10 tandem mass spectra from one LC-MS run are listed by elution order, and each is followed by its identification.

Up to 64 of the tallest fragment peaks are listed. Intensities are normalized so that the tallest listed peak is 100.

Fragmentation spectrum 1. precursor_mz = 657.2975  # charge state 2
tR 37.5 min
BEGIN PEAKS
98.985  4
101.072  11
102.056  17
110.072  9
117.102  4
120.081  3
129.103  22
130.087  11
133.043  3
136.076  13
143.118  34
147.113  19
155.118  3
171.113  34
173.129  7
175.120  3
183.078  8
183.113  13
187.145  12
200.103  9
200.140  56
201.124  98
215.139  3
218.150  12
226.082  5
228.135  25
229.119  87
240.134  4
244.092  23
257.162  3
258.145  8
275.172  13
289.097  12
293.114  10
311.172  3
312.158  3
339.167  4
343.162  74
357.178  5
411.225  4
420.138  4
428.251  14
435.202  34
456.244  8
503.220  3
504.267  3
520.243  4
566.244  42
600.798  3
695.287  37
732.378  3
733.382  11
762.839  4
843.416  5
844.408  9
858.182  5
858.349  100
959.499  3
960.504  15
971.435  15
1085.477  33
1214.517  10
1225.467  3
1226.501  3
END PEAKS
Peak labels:
147.113  y1 +K
275.172  y2 +Q
435.202  y3 +C[Carbamidomethyl]
566.244  y4 +M
695.287  y5 +E
858.349  y6 +Y
971.435  y7 +I
1085.477  y8 +N
1214.517  y9 +E
229.119  b2 +VE
343.162  b3 +N
456.244  b4 +I
129.103  y1-H2O
130.087  y1-NH3
257.162  y2-H2O
258.145  y2-NH3
201.124  a2
428.251  a4
200.140  internal-NI-CO
226.082  internal-EN-H2O
228.135  internal-NI
244.092  internal-EN
289.097  internal-C[Carbamidomethyl]Q
293.114  internal-YE
339.167  internal-ENI-H2O
357.178  internal-ENI
420.138  internal-MC[Carbamidomethyl]Q
520.243  internal-ENIY
101.072  Q immonium
102.056  E immonium
133.043  C(cam) immonium
136.076  Y immonium
Putative IDs:
#1 VENIYEMC[Carbamidomethyl]QK	99%
Neutral mass: 1312.580 Da

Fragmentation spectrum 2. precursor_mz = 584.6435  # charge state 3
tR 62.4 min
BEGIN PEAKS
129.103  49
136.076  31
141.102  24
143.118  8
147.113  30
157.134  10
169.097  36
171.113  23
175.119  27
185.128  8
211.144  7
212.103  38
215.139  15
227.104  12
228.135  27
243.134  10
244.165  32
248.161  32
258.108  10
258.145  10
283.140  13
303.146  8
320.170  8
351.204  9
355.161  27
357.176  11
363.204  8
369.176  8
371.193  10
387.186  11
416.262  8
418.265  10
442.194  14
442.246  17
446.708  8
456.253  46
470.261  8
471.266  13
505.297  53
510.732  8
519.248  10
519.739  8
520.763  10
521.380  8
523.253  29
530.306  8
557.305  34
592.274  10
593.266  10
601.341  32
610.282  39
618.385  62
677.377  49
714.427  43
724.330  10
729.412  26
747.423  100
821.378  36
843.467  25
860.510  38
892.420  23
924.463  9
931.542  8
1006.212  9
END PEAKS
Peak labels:
147.113  y1 +K
248.161  y2 +T
418.265  y4 +GL
505.297  y5 +S
618.385  y6 +I
747.423  y7 +E
860.510  y8 +I
931.542  y9 +A
169.097  b2 +PA
523.253  b5 +PEQ
610.282  b6 +S
821.378  b8 +PN
892.420  b9 +A
129.103  y1-H2O
729.412  y7-H2O
592.274  b6-H2O
593.266  b6-NH3
141.102  a2
143.118  internal-GL-CO
157.134  internal-AI-CO
171.113  internal-GL
185.128  internal-AI
212.103  internal-PN
215.139  internal-LT
227.104  internal-PE
243.134  internal-IE
258.108  internal-EQ
258.145  internal-ISG
283.140  internal-PNA
355.161  internal-PEQ
387.186  internal-EISG
442.194  internal-PEQS
Putative IDs:
#1 PAPEQSPNAIEISGLTK	99%
Neutral mass: 1750.909 Da
Apparently also in the isolation window: YRPLFPHELGQIAGR (3+), giving y1 175.119, b2 320.170, y4 416.262, b4 530.306, y6 601.341, b5 677.377, y7 714.427, y8 843.467

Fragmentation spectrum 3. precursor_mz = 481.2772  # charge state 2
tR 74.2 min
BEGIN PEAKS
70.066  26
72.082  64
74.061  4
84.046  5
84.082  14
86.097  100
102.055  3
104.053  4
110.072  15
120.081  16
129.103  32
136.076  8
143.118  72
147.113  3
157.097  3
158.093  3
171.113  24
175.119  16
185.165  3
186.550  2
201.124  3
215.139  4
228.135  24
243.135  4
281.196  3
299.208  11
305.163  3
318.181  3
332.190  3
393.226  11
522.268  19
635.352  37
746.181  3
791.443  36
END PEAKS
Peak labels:
175.119  y1 +R
393.226  y3 +AF
522.268  y4 +E
635.352  y5 +I
318.181  y5²⁺
791.443  y7 +GV
171.113  b2 +GL
228.135  b3 +G
158.093  y1-NH3
305.163  y2-NH3
143.118  a2
129.103  internal-GV-CO
157.097  internal-GV
215.139  internal-IE-CO
243.135  internal-IE
72.082  V immonium
84.046  E-H2O immonium
86.097  L/I immonium
102.055  E immonium
120.081  F immonium
Putative IDs:
#1 GLGVIEAFR	99%
Neutral mass: 960.540 Da

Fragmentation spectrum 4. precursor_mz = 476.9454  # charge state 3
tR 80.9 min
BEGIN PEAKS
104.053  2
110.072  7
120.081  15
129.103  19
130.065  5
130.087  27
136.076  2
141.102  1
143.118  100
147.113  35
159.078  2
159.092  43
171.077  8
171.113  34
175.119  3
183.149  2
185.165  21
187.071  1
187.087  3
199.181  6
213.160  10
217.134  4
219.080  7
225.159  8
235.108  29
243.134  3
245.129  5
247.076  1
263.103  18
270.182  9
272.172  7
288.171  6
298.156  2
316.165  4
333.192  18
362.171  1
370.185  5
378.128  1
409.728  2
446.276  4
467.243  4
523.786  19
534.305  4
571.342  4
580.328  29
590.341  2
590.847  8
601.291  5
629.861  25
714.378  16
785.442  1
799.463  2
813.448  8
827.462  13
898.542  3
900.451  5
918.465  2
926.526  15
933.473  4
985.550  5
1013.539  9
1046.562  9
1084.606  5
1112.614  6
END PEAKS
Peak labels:
147.113  y1 +K
333.192  y2 +W
446.276  y3 +L
409.728  y6²⁺ +RSE
933.473  y7 +D
467.243  y7²⁺
1046.562  y8 +I
523.786  y8²⁺
580.328  y9²⁺ +L
629.861  y10²⁺ +V
171.113  b2 +GL
270.182  b3 +V
129.103  y1-H2O
130.087  y1-NH3
316.165  y2-NH3
143.118  a2
185.165  internal-LV-CO
213.160  internal-LV
243.134  internal-EL
159.092  W immonium
Putative IDs:
#1 GLVLIDRSELWK	99%
Neutral mass: 1427.814 Da

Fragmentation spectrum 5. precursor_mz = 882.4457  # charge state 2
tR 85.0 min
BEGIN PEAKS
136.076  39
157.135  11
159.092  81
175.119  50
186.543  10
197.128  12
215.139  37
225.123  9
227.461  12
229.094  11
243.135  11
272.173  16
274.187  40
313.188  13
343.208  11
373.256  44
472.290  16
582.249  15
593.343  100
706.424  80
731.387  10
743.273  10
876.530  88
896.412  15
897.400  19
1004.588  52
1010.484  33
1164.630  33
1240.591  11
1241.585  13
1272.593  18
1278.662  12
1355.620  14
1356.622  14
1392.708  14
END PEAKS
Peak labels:
175.119  y1 +R
274.187  y2 +V
373.256  y3 +V
593.343  y5 +GY
706.424  y6 +L
876.530  y8 +GI
1004.588  y9 +Q
1164.630  y10 +C[Carbamidomethyl]
1278.662  y11 +N
1392.708  y12 +N
243.135  b2 +EL
225.123  b2-H2O
582.249  b5-H2O
743.273  b6-NH3
215.139  a2
229.094  internal-NN
136.076  Y immonium
Putative IDs:
#1 ELENNC[Carbamidomethyl]QGILGYVVR	90%
Neutral mass: 1762.877 Da

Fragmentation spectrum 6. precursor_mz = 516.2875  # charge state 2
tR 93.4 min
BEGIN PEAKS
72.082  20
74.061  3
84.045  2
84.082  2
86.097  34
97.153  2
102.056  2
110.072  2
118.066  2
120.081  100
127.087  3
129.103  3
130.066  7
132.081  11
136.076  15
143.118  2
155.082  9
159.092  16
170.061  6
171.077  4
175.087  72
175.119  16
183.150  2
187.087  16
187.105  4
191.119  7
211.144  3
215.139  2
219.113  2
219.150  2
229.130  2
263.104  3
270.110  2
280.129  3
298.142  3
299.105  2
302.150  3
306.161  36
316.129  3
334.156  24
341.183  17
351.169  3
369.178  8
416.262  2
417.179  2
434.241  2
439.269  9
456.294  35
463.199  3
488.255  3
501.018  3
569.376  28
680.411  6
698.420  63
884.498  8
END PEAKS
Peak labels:
175.119  y1 +R
456.294  y4 +PLA
569.376  y5 +L
698.420  y6 +E
884.498  y7 +W
334.156  b2 +FW
463.199  b3 +E
229.130  y2-NH3
439.269  y4-NH3
680.411  y6-H2O
434.241  y7-NH3²⁺
306.161  a2
183.150  internal-LP-CO
211.144  internal-LP
316.129  internal-WE
84.045  E-H2O immonium
86.097  L/I immonium
102.056  E immonium
120.081  F immonium
159.092  W immonium
Putative IDs:
#1 FWELPLAR	99%
Neutral mass: 1030.560 Da

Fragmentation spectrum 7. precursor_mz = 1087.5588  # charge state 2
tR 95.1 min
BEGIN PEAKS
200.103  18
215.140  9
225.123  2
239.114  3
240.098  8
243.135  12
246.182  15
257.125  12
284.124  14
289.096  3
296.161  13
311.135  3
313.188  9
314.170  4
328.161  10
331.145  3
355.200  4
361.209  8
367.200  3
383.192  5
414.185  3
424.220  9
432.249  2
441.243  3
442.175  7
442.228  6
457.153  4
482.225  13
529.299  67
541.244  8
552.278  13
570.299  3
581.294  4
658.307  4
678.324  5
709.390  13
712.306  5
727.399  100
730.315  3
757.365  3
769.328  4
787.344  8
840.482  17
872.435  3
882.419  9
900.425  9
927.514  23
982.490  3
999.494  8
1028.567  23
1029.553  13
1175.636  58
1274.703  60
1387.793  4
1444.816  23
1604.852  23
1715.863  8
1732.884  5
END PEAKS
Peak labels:
246.182  y2 +VK
361.209  y3 +D
432.249  y4 +A
529.299  y5 +P
727.399  y7 +PT
840.482  y8 +L
927.514  y9 +S
1028.567  y10 +T
1175.636  y11 +F
1274.703  y12 +V
1387.793  y13 +I
1444.816  y14 +G
1604.852  y15 +C[Carbamidomethyl]
1732.884  y16 +Q
243.135  b2 +EL
314.170  b3 +A
442.228  b4 +Q
570.299  b5 +Q
730.315  b6 +C[Carbamidomethyl]
787.344  b7 +G
900.425  b8 +I
999.494  b9 +V
709.390  y7-H2O
1715.863  y16-NH3
225.123  b2-H2O
296.161  b3-H2O
424.220  b4-H2O
552.278  b5-H2O
712.306  b6-H2O
769.328  b7-H2O
882.419  b8-H2O
215.140  a2
872.435  a8
200.103  internal-AQ
257.125  internal-QQ
284.124  internal-PAD
289.096  internal-QC[Carbamidomethyl]
313.188  internal-LAQ
328.161  internal-AQQ
331.145  internal-C[Carbamidomethyl]GI
367.200  internal-PTPA
383.192  internal-PADV
441.243  internal-LAQQ
482.225  internal-PTPAD
581.294  internal-PTPADV
Putative IDs:
#1 ELAQQC[Carbamidomethyl]GIVFTSLPTPADVK	99%
Neutral mass: 2173.103 Da

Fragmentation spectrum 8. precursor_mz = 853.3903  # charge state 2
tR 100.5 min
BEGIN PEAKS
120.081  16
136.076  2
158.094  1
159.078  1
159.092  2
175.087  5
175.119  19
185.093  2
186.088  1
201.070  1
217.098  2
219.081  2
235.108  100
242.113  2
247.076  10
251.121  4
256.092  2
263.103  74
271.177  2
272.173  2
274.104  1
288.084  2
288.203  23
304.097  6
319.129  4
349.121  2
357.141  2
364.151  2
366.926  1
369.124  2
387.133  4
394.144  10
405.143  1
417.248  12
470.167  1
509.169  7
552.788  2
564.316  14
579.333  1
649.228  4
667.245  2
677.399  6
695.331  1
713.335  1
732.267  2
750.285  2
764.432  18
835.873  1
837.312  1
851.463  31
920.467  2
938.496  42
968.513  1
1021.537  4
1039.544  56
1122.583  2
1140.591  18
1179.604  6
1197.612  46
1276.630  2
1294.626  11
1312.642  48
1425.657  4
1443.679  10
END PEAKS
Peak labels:
175.119  y1 +R
288.203  y2 +L
417.248  y3 +E
564.316  y4 +F
677.399  y5 +L
764.432  y6 +S
851.463  y7 +S
938.496  y8 +S
1039.544  y9 +T
1140.591  y10 +T
1197.612  y11 +G
1312.642  y12 +D
1443.679  y13 +M
263.103  b2 +DF
394.144  b3 +M
509.169  b4 +D
667.245  b6 +GT
158.094  y1-NH3
271.177  y2-NH3
1021.537  y9-H2O
1122.583  y10-H2O
1179.604  y11-H2O
1294.626  y12-H2O
713.335  y13-H2O²⁺
649.228  b6-H2O
750.285  b7-H2O
837.312  b8-H2O
235.108  a2
159.078  internal-GT
219.081  internal-MD-CO
247.076  internal-MD
256.092  internal-DGT-H2O
274.104  internal-DGT
304.097  internal-MDG
405.143  internal-MDGT
120.081  F immonium
Putative IDs:
#1 DFMDGTTSSSLFELR	99%
Neutral mass: 1704.766 Da

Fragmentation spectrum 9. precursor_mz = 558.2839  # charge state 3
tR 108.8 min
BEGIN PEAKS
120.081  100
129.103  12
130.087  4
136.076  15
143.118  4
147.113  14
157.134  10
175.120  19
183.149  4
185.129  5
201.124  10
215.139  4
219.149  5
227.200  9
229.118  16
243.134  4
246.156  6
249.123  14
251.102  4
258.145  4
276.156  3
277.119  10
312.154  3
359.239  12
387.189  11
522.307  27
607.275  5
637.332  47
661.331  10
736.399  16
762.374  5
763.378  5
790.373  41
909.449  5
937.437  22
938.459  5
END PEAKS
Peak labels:
175.120  y1 +R
246.156  y2 +A
359.239  y3 +L
522.307  y4 +Y
637.332  y5 +D
736.399  y6 +V
763.378  y12²⁺
661.331  b5
790.373  b6 +E
937.437  b7 +F
762.374  a6
909.449  a7
157.134  internal-LA-CO
185.129  internal-LA
201.124  internal-DL-CO
215.139  internal-LE-CO
229.118  internal-DL
243.134  internal-LE
249.123  internal-EF-CO
277.119  internal-EF
120.081  F immonium
136.076  Y immonium
Putative IDs:
#1 FRDLEEFVDYLAR	99%
Neutral mass: 1671.830 Da

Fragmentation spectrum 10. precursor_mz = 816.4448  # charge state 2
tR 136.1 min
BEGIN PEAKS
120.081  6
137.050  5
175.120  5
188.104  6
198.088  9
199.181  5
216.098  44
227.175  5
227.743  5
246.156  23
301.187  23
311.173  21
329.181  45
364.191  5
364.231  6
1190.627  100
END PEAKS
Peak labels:
175.120  y1 +R
246.156  y2 +A
1190.627  y10
216.098  b2 +NT
329.181  b3 +L
198.088  b2-H2O
311.173  b3-H2O
188.104  a2
301.187  a3
199.181  internal-LI-CO
227.175  internal-LI
120.081  F immonium
Putative IDs:
#1 NTLIPLDMIFIDAR	85%
Neutral mass: 1630.875 Da

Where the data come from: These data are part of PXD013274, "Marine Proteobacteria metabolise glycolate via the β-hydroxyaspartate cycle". organism=Paracoccus denitrificans PD1222. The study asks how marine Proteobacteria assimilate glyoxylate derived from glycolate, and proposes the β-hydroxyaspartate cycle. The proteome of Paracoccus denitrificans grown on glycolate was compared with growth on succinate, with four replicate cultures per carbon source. Recorded for this sample: strain: PD1222; material: cells; time: mid-exponential phase; extract: SDS lysate, tryptic peptides (SP3). Digestion: trypsin. Spectra were acquired on Q Exactive.